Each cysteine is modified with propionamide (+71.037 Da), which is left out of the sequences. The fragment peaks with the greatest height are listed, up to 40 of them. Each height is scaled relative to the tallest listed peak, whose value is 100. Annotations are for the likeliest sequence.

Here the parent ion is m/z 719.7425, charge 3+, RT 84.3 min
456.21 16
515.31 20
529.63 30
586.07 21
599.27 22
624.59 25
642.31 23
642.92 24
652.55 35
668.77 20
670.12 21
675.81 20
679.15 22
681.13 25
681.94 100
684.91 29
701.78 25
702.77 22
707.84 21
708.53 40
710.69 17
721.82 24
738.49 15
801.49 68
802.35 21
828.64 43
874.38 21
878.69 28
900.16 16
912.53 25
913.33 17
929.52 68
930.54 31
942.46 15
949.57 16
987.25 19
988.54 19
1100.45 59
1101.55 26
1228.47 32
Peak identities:
515.31 → y5+
801.49 → y9+
929.52 → y10+
529.63 → y11++
642.31 → y13++
828.64 → y16++
652.55 → y19+++
874.38 → b8+
987.25 → b9+
1100.45 → b10+
1228.47 → b11+
679.15 → b12++
900.16 → b18++
949.57 → b19++
456.21 → y10-H2O++
586.07 → y12++ or y6+
802.35 → y9+ iso1
930.54 → y10+ iso1
1101.55 → b10+ iso1
Leading candidate: DSSLVKEDLLKQSGAAGVVIK
Confidence: almost certain
Mods: none
Backbone bonds with an ion: 10 of 20
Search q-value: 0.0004
Protein: PTS glucose transporter subunit IIA (CPZ25_020425, A0A4P9CF28)
Observed mass: 2156.206 Da
Order not fixed by the main ion series: D1-S2, S3-V5, K6-D8, S13-A16, G17-V18, I20-K21

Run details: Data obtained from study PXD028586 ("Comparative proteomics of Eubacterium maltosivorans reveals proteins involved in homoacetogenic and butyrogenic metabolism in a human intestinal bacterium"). The sample originates from Eubacterium maltosivorans. Eubacterium maltosivorans, a human intestinal acetogen, was grown on lactate plus acetate, on H2/CO2, or on glucose to find proteins involved in lactate use and in the Wood-Ljungdahl pathway. Cell proteomes from each growth condition (three biological replicates each) were compared. Cells harvested at late exponential phase; in-stage-tip preparation with DTT reduction, acrylamide alkylation, on-tip trypsin digestion on C18 membranes; nanoLC-MS/MS on an LTQ-Orbitrap XL. The digesting enzyme was trypsin. Dissociation method: CID. MS2 resolution: low (0.5 m/z tolerance).